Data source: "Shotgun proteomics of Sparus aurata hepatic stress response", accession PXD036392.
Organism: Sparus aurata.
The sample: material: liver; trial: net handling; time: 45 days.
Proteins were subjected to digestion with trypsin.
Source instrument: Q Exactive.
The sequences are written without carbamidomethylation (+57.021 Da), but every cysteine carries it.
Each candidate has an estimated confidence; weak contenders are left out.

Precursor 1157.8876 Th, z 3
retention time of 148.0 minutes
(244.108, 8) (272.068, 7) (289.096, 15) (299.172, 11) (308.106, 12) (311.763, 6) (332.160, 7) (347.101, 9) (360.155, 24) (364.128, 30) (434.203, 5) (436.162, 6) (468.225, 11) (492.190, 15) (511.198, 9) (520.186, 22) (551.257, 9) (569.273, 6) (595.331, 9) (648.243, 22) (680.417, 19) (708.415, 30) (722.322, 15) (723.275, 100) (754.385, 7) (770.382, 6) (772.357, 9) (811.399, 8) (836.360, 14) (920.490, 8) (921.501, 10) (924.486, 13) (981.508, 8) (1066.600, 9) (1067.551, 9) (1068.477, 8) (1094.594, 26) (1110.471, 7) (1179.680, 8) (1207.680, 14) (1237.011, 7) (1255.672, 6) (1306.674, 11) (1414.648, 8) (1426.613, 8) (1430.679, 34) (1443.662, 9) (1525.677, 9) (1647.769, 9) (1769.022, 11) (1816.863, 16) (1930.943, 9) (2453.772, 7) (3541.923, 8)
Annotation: b3 (299.172), y3-NH3 (347.101), internal-PDF (360.155), y3 (364.128), internal-FCQ (436.162), b4-NH3 (468.225), internal-GWTM[Oxidation] (492.190), y4 (511.198), internal-PDFC (520.186), b5-NH3 (569.273), internal-PNRLN (595.331), internal-PDFCQ (648.243), internal-PNRLNL (708.415), y6 (723.275), b7-CH4SO (770.382), y7 (836.360), b9 (1068.477), b12-NH3 (1426.613), y12 (1430.679), b13-NH3 (1525.677), y16 (1816.863)
Possible identities:
#1 QLGWTM[Oxidation]TSFFNNVIGITDPNRLNLPDFCQG [strong]
Modifications: oxidation on M6
Formula: C154H231N41O47S2
Theoretical neutral mass: 3470.6387 Da
Precursor mass error: +0.6 ppm
Explained intensity: 55%
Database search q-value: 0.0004
Taxon: Sparus aurata
Order taken from the database: Q1-G3, W4-F9, F10-I14, G15-D18, P19-N23, P25-D26, C28-G30